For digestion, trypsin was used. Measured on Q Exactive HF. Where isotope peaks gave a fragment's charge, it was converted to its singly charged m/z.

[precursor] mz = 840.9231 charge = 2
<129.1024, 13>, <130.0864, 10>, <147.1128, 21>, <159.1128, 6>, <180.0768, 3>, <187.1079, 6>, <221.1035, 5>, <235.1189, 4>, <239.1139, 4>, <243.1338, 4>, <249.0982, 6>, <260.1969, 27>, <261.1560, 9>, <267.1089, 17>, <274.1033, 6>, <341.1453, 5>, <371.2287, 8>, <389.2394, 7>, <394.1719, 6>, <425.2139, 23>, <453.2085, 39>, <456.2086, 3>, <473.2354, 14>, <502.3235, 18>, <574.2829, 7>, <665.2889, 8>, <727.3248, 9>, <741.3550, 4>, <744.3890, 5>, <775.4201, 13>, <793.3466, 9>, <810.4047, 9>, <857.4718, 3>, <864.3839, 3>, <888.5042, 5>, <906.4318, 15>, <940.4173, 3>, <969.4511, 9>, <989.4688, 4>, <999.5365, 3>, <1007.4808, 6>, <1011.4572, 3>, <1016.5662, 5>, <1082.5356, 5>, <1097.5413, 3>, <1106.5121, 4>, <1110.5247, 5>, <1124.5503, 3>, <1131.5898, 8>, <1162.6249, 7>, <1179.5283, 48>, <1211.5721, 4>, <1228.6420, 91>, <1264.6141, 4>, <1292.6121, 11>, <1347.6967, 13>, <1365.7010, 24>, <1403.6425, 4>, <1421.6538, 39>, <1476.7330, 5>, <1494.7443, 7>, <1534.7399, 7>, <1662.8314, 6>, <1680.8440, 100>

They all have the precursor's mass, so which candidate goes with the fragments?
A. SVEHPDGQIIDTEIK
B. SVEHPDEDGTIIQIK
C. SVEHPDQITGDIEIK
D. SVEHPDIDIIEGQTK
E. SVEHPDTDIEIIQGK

Which one? C, SVEHPDQITGDIEIK. Compare the matched b and y ions: 14 for A, 12 for B, 21 for C, 10 for D and 10 for E.

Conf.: firm, 99%
Annotated peaks: [(129.10, "y1-18"), (130.09, "y1-17"), (147.11, "y1"), (159.11, "a2"), (187.11, "b2"), (235.12, "int HP"), (239.11, "int EH-28"), (243.13, "int IE"), (249.10, "int EH-18"), (260.20, "y2"), (267.11, "int EH"), (274.10, "int TGD"), (341.15, "int PDQ"), (371.23, "y3-18"), (389.24, "y3"), (425.21, "a4"), (453.21, "b4"), (502.32, "y4"), (665.29, "b6"), (775.42, "y7"), (793.35, "b7"), (888.50, "y8"), (906.43, "b8"), (989.47, "b9-18"), (999.54, "y9-17"), (1007.48, "b9"), (1016.57, "y9"), (1131.59, "y10"), (1179.53, "b11"), (1228.64, "y11"), (1264.61, "a12"), (1292.61, "b12"), (1347.70, "y12-18"), (1365.70, "y12"), (1403.64, "b13-18"), (1421.65, "b13"), (1476.73, "y13-18"), (1494.74, "y13"), (1534.74, "b14"), (1680.84, "parent")]